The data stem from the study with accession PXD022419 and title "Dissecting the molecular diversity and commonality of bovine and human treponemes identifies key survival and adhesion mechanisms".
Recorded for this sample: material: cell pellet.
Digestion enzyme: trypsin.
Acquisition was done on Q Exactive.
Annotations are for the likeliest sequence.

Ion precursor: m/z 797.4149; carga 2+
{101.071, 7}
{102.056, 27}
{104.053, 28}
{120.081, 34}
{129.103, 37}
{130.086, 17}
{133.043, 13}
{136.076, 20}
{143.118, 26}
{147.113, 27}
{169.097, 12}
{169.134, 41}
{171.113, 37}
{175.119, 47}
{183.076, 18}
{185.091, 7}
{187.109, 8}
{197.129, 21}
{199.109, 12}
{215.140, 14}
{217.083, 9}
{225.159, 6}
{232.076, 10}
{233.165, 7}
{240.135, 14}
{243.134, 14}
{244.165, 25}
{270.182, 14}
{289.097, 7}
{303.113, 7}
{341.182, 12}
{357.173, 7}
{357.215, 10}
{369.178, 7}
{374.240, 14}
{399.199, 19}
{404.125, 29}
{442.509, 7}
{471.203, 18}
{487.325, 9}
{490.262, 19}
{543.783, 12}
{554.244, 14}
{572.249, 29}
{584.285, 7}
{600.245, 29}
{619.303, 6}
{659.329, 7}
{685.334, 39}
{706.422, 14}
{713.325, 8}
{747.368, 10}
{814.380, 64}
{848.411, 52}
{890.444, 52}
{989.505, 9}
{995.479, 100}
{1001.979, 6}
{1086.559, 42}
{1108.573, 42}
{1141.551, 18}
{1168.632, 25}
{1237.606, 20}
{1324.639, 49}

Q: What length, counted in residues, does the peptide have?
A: Peptide length = 14 residues.

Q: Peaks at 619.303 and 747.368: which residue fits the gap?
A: Measured gap 128.065 versus residue mass 128.059: a match to glutamine (Q).

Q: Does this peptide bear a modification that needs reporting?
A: No, none to report.

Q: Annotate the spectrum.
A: 175.119 y1; 490.262 y4; 619.303 y5; 747.368 y6; 848.411 y7; 995.479 y8; 1108.573 y9; 1237.606 y10; 1324.639 y11; 171.113 b2; 270.182 b3; 357.215 b4; 1086.559 b10-H2O; 143.118 a2; 101.071 imm Q; 102.056 imm E; 120.081 imm F

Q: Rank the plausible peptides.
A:
1. GLVSEIFTQESIDR (confident, 99%)
Probable second peptide in the scan: TPAAC[+57.0215]AIELEMDPVC[+57.0215]QDIQVK, 3+, precursor 796.71. Ions: 147.113 y1; 199.109 b2; 341.182 b4; 374.240 y3; 487.325 y4; 572.249 b6; 685.334 b7; 814.380 b8; 890.444 y7; 989.505 y8